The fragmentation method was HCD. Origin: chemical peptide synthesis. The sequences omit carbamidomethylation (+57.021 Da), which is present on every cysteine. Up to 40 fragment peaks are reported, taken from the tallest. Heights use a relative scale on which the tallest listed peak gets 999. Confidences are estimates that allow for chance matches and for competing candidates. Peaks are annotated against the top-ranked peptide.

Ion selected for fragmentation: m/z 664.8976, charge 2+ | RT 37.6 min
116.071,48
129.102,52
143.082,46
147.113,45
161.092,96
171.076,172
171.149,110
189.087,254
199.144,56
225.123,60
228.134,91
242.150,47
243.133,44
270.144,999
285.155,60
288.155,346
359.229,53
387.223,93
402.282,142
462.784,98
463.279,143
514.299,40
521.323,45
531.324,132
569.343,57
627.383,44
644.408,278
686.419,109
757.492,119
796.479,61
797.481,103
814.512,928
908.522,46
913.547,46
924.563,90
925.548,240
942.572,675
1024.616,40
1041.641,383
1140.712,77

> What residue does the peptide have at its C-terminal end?
Lysine, i.e. K.

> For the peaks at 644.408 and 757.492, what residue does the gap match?
The residue matching the gap of 113.084 is leucine or isoleucine (L/I), residue mass 113.084.

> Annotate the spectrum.
  147.113 y1 +K
  402.282 y3 +RV
  531.324 y4 +E
  644.408 y5 +I
  757.492 y6 +I
  814.512 y7 +G
  942.572 y8 +Q
  1041.641 y9 +V
  521.323 y9^2+
  1140.712 y10 +V
  189.087 b2 +ST
  288.155 b3 +V
  387.223 b4 +V
  129.102 y1-18
  514.299 y4-17
  627.383 y5-17
  797.481 y7-17
  924.563 y8-18
  925.548 y8-17
  462.784 y8-18^2+
  463.279 y8-17^2+
  1024.616 y9-17
  171.076 b2-18
  270.144 b3-18
  161.092 a2
  359.229 a4
  171.149 internal VV-28
  199.144 internal VV
  225.123 internal IE-18
  228.134 internal VQ
  243.133 internal IE
  285.155 internal VQG

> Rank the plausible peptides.
STVVQGIIERVK
Confidence in the match: very high, 99%

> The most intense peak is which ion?
The m/z 270.144 peak is b3-18, meaning the first 3 residues (STV), charge 1+ after loss of water.

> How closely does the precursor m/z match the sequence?
With a calculated m/z of 664.8985, the error comes to -1.3 ppm.

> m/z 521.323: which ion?
m/z 521.323 = y9^2+; the last 9 residues (VQGIIERVK), charge 2+.

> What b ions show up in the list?
b2, b3 and b4.